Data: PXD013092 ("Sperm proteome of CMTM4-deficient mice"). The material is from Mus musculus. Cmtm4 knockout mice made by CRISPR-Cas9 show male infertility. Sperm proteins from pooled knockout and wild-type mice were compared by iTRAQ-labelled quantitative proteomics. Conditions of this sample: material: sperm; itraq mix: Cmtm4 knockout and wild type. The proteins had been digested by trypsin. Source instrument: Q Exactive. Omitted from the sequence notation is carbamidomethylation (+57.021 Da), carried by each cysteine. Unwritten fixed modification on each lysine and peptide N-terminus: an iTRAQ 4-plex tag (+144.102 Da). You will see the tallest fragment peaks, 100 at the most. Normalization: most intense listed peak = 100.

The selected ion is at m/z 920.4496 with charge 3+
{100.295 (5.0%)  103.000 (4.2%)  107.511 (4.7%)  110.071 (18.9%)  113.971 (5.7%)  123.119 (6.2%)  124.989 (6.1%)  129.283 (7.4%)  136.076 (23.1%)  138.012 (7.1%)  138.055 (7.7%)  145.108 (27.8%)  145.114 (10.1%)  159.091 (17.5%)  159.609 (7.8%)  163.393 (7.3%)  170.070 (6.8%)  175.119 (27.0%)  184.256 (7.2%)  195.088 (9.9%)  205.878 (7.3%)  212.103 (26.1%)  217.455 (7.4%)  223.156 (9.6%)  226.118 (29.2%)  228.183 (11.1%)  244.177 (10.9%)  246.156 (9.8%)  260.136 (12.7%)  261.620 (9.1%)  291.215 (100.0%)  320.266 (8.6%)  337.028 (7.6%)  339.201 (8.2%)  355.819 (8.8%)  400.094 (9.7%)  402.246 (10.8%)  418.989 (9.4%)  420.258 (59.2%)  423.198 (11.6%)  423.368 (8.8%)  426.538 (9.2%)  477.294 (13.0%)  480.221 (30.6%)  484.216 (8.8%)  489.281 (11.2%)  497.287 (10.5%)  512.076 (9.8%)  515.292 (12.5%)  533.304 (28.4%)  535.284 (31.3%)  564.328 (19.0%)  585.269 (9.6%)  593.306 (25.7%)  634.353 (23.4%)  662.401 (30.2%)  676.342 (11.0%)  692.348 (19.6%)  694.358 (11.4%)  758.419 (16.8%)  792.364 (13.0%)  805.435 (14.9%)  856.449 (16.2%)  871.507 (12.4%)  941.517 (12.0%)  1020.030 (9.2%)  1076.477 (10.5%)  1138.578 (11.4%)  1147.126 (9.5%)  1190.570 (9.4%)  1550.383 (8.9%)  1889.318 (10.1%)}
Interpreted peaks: 291.215 -> y1; 420.258 -> y2; 535.284 -> y3; 533.304 -> b4; 145.108 -> cleaved tag; 634.353 -> y4; 136.076 -> Y immonium; 110.071 -> H immonium; 758.419 -> b6; 515.292 -> b4-H2O; 871.507 -> b7; 941.517 -> y7; 244.177 -> b1; 402.246 -> y2-H2O; 585.269 -> internal PQIMD; 339.201 -> internal PQI
Best match: VTTSPQIMDSCYYQGHIVN[Deamidated]EK, very likely, 90%
Modifications: deamidation on N19
Calculated monoisotopic mass: 2758.3186 Da
Mass error: +3.0 ppm
Share of listed intensity explained: 38%
Backbone bonds with an ion: 9 of 20
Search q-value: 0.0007
Observed mass: 2758.327 Da
Order not shown by the fragments: T2-S4, P5-Q6, M8-Q14, G15-I17